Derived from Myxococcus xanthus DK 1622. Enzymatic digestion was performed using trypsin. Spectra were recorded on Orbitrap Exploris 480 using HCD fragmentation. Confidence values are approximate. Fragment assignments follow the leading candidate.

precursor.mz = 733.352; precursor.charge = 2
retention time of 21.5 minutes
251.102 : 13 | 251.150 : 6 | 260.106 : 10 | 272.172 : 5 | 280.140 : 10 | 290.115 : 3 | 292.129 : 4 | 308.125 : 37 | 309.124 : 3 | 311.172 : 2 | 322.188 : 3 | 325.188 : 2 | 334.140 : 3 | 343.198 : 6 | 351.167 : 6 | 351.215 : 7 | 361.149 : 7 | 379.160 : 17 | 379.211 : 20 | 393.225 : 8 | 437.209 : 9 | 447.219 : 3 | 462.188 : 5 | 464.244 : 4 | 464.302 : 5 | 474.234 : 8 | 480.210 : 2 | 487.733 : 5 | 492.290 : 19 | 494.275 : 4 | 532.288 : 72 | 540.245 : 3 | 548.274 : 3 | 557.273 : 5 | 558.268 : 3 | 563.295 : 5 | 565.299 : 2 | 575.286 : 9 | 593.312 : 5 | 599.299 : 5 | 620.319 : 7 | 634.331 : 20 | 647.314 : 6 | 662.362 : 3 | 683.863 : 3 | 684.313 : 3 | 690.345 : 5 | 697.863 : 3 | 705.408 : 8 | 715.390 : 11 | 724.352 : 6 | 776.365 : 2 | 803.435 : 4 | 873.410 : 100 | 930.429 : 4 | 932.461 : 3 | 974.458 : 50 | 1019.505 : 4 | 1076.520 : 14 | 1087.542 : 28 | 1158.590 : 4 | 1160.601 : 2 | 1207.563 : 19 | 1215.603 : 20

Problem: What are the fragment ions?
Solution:
272.172,y2 +PR
532.288,y4 +PY
647.314,y5 +D
776.365,y6 +E
873.410,y7 +P
437.209,y7(2+)
974.458,y8 +T
487.733,y8(2+)
1087.542,y9 +L
1215.603,y11 +GA
251.102,b2 +SY
308.125,b3 +G
379.160,b4 +A
690.345,b7 +LTP
599.299,y11-H2O(2+)
290.115,b3-H2O
361.149,b4-H2O
474.234,b5-H2O
575.286,b6-H2O
351.167,a4
724.352,p-H2O(2+)
292.129,internal-YGA
343.198,internal-GALT

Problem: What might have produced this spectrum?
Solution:
#1 SYGALTPEDPYPR (99%)

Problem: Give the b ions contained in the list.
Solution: b2, b3, b4 and b7.